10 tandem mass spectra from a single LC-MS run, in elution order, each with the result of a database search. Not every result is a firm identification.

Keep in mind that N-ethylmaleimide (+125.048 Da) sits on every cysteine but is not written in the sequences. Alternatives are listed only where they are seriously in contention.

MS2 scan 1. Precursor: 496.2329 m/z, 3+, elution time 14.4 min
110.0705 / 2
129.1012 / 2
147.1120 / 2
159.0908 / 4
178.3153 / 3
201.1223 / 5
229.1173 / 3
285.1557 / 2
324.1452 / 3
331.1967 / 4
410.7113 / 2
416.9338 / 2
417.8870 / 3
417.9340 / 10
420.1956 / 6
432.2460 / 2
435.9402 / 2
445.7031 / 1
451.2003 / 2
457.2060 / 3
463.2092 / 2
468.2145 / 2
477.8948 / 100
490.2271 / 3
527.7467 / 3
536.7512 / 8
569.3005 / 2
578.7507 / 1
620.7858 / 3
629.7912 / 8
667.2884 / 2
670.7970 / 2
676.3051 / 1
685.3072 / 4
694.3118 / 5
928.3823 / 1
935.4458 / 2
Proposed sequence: VEWHDGGHHTPSK
ID confidence: 0.99
Alternative assignments: none
Chemical formula: C65H91N21O20; Monoisotopic mass: 1485.6749 Da; Share of listed intensity explained: 38%; Backbone bonds with an ion: 9 of 12; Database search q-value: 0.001; Residues the ladder does not order: G6-H8, P11-S12
Annotation: {"110.0705": "imm(H)", "129.1012": "y1-H2O", "147.1120": "y1", "159.0908": "imm(W)", "201.1223": "a2", "229.1173": "b2", "285.1557": "y5++", "331.1967": "y3", "410.7113": "y8++", "420.1956": "y11+++", "432.2460": "y4", "463.2092": "y12+++", "468.2145": "y9++", "490.2271": "parent-H2O+++", "527.7467": "y10-H2O++", "536.7512": "y10++", "569.3005": "y5", "578.7507": "b10++", "620.7858": "y11-H2O++", "629.7912": "y11++", "667.2884": "b5", "670.7970": "b12++", "685.3072": "y12-H2O++", "694.3118": "y12++", "935.4458": "y9"}

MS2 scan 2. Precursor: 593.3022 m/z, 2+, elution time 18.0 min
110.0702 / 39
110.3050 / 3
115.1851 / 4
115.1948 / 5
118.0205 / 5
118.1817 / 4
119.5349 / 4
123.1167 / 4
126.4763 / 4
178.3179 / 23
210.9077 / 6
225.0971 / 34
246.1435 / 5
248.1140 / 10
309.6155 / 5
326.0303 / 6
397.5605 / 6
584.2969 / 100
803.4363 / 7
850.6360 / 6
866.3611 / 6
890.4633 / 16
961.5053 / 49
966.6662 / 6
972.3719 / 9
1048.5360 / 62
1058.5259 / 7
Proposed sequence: HSASSQVSLNR
ID confidence: 0.80
Alternative assignments: none
Annotation: {"110.0702": "imm(H)", "225.0971": "b2", "584.2969": "parent-H2O++", "803.4363": "y7", "890.4633": "y8", "961.5053": "y9", "1048.5360": "y10"}

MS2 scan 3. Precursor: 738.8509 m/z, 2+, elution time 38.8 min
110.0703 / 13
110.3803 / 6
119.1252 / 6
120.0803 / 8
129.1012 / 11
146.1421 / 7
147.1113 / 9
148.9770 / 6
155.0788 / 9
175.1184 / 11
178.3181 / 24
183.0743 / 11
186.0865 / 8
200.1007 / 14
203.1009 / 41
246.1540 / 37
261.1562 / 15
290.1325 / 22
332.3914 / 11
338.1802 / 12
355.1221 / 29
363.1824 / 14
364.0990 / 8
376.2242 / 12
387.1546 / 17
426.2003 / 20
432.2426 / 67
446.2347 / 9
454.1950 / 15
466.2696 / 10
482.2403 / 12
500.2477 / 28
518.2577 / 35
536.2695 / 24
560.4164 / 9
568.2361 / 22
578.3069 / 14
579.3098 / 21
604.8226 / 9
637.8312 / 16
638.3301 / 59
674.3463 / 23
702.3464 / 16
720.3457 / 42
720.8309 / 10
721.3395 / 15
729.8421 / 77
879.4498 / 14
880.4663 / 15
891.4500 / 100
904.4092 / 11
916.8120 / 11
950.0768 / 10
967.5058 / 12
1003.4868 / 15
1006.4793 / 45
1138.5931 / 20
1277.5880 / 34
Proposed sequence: QADGVDPNTFPSTK
ID confidence: 0.90
Alternative assignments: none
Chemical formula: C63H97N17O24; Monoisotopic mass: 1475.6892 Da; Share of listed intensity explained: 39%; Backbone bonds with an ion: 6 of 13; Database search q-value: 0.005; Residues the ladder does not order: Q1-A2, D3-V5, P7-T9, P11-T13
Annotation: {"120.0803": "imm(F)", "129.1012": "y1-H2O", "147.1113": "y1", "183.0743": "b2-NH3", "200.1007": "b2", "355.1221": "b4-NH3", "432.2426": "y4", "446.2347": "y8++", "454.1950": "b5-NH3", "568.2361": "b6-H2O", "579.3098": "y5", "729.8421": "parent-H2O++", "891.4500": "y8", "1006.4793": "y9", "1277.5880": "y12"}

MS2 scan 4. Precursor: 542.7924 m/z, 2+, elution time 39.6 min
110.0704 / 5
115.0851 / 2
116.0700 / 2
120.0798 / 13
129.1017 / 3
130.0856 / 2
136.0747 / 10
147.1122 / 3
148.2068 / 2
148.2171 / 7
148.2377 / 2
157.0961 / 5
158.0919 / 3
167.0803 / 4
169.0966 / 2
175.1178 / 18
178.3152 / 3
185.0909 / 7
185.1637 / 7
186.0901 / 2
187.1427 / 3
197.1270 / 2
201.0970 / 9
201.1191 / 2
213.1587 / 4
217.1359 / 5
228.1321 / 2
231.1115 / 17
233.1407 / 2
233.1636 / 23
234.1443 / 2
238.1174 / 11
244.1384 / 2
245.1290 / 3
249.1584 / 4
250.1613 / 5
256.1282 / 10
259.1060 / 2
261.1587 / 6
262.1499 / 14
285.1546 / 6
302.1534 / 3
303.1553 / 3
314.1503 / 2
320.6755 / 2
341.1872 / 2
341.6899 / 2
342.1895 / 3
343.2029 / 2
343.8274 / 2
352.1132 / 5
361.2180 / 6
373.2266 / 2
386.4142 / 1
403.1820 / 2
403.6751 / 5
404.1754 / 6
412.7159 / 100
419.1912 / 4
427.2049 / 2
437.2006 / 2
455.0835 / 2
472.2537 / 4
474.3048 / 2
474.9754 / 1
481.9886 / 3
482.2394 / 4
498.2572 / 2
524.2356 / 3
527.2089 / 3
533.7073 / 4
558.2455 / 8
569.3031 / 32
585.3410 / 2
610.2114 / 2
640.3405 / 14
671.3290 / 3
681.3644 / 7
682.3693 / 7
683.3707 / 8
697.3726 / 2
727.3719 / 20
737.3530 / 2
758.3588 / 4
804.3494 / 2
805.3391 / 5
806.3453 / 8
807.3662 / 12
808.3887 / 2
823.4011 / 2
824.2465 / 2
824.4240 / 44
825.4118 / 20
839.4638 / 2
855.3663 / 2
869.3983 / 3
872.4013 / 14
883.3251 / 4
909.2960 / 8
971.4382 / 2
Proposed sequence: FIPSAPPAER
ID confidence: 0.90
Alternative assignments: none
Chemical formula: C50H77N13O14; Monoisotopic mass: 1083.5713 Da; Share of listed intensity explained: 49%; Backbone bonds with an ion: 6 of 9; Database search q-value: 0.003; Residues the ladder does not order: F1-I2, P7-E9
Annotation: {"120.0798": "imm(F)", "157.0961": "int(PS-CO)", "158.0919": "y1-NH3", "167.0803": "int(PS-H2O)", "169.0966": "int(AP)", "175.1178": "y1", "185.0909": "int(PS)", "233.1636": "a2", "238.1174": "int(PSA-H2O)", "256.1282": "int(PSA)", "261.1587": "b2", "285.1546": "y5++", "320.6755": "y6++", "412.7159": "y8++", "472.2537": "y4", "569.3031": "y5", "640.3405": "y6", "727.3719": "y7", "824.4240": "y8"}

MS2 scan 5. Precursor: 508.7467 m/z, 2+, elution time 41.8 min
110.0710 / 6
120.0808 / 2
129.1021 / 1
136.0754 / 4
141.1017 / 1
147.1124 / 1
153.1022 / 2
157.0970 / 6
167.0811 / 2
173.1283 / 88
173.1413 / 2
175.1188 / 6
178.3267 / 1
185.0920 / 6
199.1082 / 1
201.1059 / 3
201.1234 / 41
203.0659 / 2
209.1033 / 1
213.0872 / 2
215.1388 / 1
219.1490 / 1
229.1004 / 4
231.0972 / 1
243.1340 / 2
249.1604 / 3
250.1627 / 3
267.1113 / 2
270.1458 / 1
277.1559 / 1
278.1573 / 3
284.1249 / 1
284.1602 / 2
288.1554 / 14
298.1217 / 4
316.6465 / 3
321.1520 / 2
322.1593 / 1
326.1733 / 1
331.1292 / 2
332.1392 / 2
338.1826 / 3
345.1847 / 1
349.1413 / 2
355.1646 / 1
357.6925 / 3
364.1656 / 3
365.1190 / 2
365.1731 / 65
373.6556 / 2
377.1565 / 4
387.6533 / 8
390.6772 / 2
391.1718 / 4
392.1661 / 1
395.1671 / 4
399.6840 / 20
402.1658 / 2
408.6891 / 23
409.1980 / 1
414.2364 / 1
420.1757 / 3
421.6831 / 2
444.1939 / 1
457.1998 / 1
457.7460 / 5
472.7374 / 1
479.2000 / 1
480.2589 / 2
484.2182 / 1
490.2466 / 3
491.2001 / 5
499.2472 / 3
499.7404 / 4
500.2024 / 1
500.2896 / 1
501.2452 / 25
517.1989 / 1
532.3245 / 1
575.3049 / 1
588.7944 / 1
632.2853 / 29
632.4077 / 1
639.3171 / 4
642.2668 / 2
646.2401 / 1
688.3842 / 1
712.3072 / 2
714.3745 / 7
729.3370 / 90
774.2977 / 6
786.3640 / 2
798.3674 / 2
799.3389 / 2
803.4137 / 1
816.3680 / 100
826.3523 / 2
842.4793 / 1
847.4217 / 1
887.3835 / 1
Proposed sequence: SLSPMYYR
ID confidence: 0.95
Alternative assignments: none
Chemical formula: C46H69N11O13S; Monoisotopic mass: 1015.4797 Da; Share of listed intensity explained: 77%; Backbone bonds with an ion: 6 of 7; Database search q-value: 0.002; Residues the ladder does not order: S1-L2
Annotation: {"136.0754": "imm(Y)", "157.0970": "int(SP-CO)", "167.0811": "int(SP-H2O)", "173.1283": "a2", "175.1188": "y1", "185.0920": "int(SP)", "201.1059": "int(PM-CO)", "201.1234": "b2", "229.1004": "int(PM)", "270.1458": "b3-H2O", "288.1554": "b3", "316.6465": "y4++", "321.1520": "y2-NH3", "338.1826": "y2", "365.1731": "y5++", "392.1661": "int(PMY)", "399.6840": "y6-H2O++", "408.6891": "y6++", "484.2182": "y3-NH3", "499.7404": "parent-H2O++", "501.2452": "y3", "632.2853": "y4", "712.3072": "y5-NH3", "729.3370": "y5", "798.3674": "y6-H2O", "799.3389": "y6-NH3", "816.3680": "y6"}

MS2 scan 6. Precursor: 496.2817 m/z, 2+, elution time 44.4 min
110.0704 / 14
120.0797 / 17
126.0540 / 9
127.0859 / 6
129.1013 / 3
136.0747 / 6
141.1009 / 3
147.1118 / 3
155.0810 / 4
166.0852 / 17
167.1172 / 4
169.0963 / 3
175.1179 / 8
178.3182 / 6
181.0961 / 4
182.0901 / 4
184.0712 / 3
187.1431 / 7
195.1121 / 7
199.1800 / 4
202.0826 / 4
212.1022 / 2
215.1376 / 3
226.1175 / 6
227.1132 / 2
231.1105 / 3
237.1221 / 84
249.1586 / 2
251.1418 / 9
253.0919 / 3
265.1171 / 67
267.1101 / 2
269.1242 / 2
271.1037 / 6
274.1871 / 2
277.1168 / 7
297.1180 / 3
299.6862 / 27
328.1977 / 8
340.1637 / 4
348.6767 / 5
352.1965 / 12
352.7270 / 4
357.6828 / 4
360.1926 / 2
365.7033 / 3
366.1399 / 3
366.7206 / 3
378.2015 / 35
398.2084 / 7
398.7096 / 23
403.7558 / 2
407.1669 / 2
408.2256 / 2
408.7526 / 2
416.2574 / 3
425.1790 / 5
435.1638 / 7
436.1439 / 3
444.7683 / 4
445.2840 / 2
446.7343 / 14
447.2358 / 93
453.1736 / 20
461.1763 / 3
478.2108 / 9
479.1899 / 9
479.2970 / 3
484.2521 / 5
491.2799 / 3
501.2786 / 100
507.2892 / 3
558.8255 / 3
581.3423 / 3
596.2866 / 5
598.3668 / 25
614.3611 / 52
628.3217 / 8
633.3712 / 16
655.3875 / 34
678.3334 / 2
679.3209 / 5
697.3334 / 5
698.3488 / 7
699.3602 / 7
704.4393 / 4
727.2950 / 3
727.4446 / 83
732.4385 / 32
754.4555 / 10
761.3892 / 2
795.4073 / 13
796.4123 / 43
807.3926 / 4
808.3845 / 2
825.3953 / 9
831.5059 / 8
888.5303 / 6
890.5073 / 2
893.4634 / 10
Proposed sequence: TYILPSAAR
ID confidence: 0.75
Alternative assignments: none
Annotation: {"136.0747": "imm(Y)", "175.1179": "y1", "237.1221": "a2", "251.1418": "y5++", "265.1171": "b2", "360.1926": "b3-H2O", "378.2015": "b3", "484.2521": "y5-NH3", "491.2799": "b4", "501.2786": "y5", "614.3611": "y6", "727.4446": "y7", "890.5073": "y8"}
Likely co-fragmented peptide: KPVPPGGVVGPGGIVR [z=3] - y2 274.1871, y6 598.3668, b7 633.3712, y7 655.3875, b8 732.4385, y8 754.4555, b9 831.5059, b10 888.5303

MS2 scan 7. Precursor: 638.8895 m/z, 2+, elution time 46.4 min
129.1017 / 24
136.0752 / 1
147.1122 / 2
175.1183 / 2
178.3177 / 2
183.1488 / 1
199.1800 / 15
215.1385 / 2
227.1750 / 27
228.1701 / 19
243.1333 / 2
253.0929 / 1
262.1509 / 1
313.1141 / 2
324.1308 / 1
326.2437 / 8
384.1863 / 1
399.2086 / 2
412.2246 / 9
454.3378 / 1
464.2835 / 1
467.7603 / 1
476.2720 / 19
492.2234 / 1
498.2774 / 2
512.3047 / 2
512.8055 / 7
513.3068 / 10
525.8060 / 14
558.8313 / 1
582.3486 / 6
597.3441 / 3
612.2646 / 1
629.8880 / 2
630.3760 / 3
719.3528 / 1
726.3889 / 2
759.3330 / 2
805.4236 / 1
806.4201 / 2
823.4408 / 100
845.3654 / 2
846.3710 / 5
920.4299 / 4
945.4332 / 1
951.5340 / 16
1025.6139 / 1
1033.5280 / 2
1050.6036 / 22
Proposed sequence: LLAPLKELHSR
ID confidence: 0.70
Alternative assignments: none
Annotation: {"175.1183": "y1", "199.1800": "a2", "227.1750": "b2", "262.1509": "y2", "399.2086": "y3", "525.8060": "y9++", "582.3486": "y10++", "629.8880": "parent-H2O++", "630.3760": "parent-NH3++", "1050.6036": "y9"}

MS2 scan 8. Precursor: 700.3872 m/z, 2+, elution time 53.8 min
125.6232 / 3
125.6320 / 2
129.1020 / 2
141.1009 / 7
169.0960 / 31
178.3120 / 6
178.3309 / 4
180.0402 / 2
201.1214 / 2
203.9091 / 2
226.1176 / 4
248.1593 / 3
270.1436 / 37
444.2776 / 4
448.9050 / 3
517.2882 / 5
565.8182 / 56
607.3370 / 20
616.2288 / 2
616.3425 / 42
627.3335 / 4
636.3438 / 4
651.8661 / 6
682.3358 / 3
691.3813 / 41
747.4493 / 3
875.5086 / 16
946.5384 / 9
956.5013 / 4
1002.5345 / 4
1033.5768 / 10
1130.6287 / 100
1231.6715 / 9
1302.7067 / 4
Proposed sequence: no reliable match

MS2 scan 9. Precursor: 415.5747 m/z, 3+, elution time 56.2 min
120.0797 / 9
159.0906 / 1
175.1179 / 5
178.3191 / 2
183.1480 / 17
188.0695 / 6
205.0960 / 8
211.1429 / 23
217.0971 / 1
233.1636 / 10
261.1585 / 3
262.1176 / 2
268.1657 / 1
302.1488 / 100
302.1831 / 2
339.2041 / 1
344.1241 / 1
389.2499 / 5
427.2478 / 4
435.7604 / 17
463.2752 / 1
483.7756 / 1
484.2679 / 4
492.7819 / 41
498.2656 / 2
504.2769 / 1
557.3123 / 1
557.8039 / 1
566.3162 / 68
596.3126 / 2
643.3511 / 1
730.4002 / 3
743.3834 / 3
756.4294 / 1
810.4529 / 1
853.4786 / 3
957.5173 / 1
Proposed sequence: IFNPIRDTLR
ID confidence: 0.99
Alternative assignments: none
Chemical formula: C56H93N17O15; Monoisotopic mass: 1243.7037 Da; Share of listed intensity explained: 61%; Backbone bonds with an ion: 7 of 9; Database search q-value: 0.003; Residues the ladder does not order: P4-R6
Annotation: {"120.0797": "imm(F)", "175.1179": "y1", "183.1480": "int(PI-CO)", "211.1429": "int(PI)", "233.1636": "a2", "261.1585": "b2", "262.1176": "int(FN)", "389.2499": "y3", "427.2478": "y7-NH3++", "435.7604": "y7++", "483.7756": "y8-H2O++", "484.2679": "y8-NH3++", "492.7819": "y8++", "504.2769": "y4", "557.3123": "y9-H2O++", "557.8039": "y9-NH3++", "566.3162": "y9++", "643.3511": "y5-NH3", "756.4294": "y6-NH3", "957.5173": "b8"}

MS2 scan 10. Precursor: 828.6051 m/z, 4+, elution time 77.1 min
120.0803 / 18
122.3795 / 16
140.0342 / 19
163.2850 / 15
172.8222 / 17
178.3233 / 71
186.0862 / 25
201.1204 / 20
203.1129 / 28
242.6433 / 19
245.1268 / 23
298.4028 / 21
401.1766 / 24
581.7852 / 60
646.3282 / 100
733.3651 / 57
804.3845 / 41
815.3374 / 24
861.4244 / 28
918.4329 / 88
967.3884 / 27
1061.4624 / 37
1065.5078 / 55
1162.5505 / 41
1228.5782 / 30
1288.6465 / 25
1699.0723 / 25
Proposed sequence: unidentified

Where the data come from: Organisms in this study: Yarrowia lipolytica and Rhodotorula toruloides. Experimental condition: strain: IFO0880; material: cells; method: label-free data-dependent acquisition, Orbitrap Fusion Lumos. enzyme=trypsin. Fragmentation was carried out by HCD.